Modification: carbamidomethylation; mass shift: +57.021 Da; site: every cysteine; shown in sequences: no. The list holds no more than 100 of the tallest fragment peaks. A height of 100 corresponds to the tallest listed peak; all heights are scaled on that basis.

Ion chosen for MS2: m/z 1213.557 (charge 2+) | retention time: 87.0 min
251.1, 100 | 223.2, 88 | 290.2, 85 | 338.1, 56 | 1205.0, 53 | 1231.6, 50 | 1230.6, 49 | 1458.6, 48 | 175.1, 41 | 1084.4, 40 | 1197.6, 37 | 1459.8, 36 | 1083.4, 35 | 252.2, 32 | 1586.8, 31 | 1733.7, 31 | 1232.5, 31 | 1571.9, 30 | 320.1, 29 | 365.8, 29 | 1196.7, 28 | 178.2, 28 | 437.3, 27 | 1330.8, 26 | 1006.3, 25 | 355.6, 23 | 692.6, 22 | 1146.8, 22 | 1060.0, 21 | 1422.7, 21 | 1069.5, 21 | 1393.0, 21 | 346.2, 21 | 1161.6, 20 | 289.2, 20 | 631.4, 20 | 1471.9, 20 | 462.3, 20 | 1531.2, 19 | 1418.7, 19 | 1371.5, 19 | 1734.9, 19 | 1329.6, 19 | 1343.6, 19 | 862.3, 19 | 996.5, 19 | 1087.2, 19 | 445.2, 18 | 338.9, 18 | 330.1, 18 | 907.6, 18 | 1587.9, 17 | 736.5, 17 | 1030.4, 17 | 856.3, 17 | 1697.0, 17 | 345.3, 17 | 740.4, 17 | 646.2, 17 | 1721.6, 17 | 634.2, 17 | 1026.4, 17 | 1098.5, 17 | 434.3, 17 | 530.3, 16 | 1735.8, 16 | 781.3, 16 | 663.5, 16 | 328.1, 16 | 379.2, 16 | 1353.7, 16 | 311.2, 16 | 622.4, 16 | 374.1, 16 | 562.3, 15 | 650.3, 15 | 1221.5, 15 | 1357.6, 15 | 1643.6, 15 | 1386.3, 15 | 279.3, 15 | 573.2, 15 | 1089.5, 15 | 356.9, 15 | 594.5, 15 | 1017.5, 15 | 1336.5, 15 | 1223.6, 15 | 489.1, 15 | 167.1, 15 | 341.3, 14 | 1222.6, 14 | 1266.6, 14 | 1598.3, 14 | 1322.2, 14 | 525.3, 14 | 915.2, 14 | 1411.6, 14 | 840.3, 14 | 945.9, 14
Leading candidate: HLSPEEFQEVFGMSIEEFDR - 99%
Share of listed intensity explained: 38%
Bonds covered: 13 of 19
Organism: Homo sapiens
Precursor neutral mass: 2425.099 Da
Peak labels:
y1	175.1
a2	223.2
b2	251.1
y2	290.2
b3-H2O	320.1
b3	338.1
y3	437.3
b7	840.3
y16(2+)	996.5
y8	1026.4
a9	1069.5
y9	1083.4
b10	1196.7
parent-H2O(2+)	1205.0
y10	1230.6
y11	1329.6
b11	1343.6
y12	1458.6
y12+i	1459.8
y13	1586.8
y13+i	1587.9
y14	1733.7
y14+i	1734.9

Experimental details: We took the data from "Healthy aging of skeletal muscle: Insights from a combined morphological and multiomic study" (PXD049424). organism=Homo sapiens. Sample conditions: material: skeletal muscle biopsy; clinical group: healthy (no neuromuscular disorder); extract: whole tissue protein lysate, tryptic digest. The digestion used trypsin. Note that the data were acquired on Orbitrap Fusion Lumos with HCD fragmentation. The fragment scans are low resolution (about ±0.5 m/z).